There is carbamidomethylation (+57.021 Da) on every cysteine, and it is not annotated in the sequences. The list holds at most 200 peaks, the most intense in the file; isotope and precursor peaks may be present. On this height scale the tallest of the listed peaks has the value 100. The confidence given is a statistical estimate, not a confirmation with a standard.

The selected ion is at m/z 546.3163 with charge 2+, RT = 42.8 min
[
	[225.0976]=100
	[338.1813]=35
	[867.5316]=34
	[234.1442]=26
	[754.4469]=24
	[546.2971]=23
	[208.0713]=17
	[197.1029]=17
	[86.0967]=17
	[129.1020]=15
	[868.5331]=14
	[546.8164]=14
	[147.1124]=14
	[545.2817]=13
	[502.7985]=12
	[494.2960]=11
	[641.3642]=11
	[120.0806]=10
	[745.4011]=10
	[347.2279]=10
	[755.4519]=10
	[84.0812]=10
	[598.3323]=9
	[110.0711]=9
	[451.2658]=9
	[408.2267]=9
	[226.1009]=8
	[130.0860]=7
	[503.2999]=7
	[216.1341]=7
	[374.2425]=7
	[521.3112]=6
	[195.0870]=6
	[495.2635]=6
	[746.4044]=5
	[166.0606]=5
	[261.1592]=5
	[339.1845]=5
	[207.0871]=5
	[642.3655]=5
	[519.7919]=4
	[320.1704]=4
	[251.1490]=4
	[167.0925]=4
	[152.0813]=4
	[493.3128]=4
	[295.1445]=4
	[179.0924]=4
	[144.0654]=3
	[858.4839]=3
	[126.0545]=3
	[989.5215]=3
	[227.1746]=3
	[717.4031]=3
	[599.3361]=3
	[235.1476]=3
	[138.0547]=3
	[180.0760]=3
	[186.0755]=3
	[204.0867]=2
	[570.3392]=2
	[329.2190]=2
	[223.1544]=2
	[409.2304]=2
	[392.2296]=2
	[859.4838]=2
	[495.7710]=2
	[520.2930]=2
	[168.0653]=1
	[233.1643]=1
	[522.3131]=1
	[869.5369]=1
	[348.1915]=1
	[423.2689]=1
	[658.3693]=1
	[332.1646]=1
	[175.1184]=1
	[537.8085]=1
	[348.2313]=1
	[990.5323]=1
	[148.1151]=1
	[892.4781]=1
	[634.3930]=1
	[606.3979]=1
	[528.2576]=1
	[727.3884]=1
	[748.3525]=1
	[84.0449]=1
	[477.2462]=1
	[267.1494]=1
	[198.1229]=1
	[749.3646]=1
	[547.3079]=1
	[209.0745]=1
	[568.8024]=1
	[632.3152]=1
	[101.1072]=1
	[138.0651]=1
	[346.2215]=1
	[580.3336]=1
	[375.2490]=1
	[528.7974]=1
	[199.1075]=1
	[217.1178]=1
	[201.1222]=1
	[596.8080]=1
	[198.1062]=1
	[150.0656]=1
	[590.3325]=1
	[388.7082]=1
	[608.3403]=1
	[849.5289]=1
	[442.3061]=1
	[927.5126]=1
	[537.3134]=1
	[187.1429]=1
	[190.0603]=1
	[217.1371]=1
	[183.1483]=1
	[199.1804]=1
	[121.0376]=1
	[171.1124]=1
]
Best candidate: SHLLFFLSK (confidence 0.99)
Modifications: none
Precursor mass error: +0.5 ppm
Bond coverage: 8 of 8
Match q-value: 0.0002
Neutral mass: 1090.618 Da
Order not fixed by the main ion series: none
Peaks accounted for: imm. K-17 84.0812; imm. L/I 86.0967; imm. K 101.1072; imm. H 110.0711; imm. F 120.0806; y1-18 129.1020; y1-17 130.0860; y1 147.1124; y1 isotope 148.1151; a2 197.1029; a2 isotope 198.1062; internal-LL-28 199.1804; internal-LS 201.1222; b2-18 207.0871; y2-18 216.1341; y2-17 217.1178; y2-18 isotope 217.1371; internal-HL-28 223.1544; b2 225.0976; b2 isotope 226.1009; internal-LL 227.1746; internal-LF-28 233.1643; y2 234.1442; y2 isotope 235.1476; internal-HL 251.1490; internal-LF 261.1592; internal-FF-28 267.1494; internal-FF 295.1445; b3-18 320.1704; y3-18 329.2190; b3 338.1813; b3 isotope 339.1845; y3 347.2279; internal-FLS 348.1915; y3 isotope 348.2313; internal-LLF 374.2425; internal-LLF isotope 375.2490; internal-LFF 408.2267; internal-LFF isotope 409.2304; a4 423.2689; b4 451.2658; y4 494.2960; y8^2+ 502.7985; y8^2+ isotope 503.2999; internal-LLFF 521.3112; internal-LLFF isotope 522.3131; prec-18^2+ 537.3134; a5 570.3392; b5 598.3323; b5 isotope 599.3361; y5 641.3642; y5 isotope 642.3655; a6 717.4031; b6-18 727.3884; b6 745.4011; b6 isotope 746.4044; y6 754.4469; y6 isotope 755.4519; y7-18 849.5289; b7 858.4839; b7 isotope 859.4838; y7 867.5316; y7 isotope 868.5331; y7 2nd isotope 869.5369; b8-18 927.5126

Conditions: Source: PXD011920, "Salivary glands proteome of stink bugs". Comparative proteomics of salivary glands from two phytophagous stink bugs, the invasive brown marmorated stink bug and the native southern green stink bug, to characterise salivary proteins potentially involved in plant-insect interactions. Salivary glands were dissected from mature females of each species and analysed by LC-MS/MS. Experimental condition: material: salivary glands (mature females); extract: soluble protein, trypsin digest. The sample was digested using trypsin. Data acquired on Q Exactive Plus.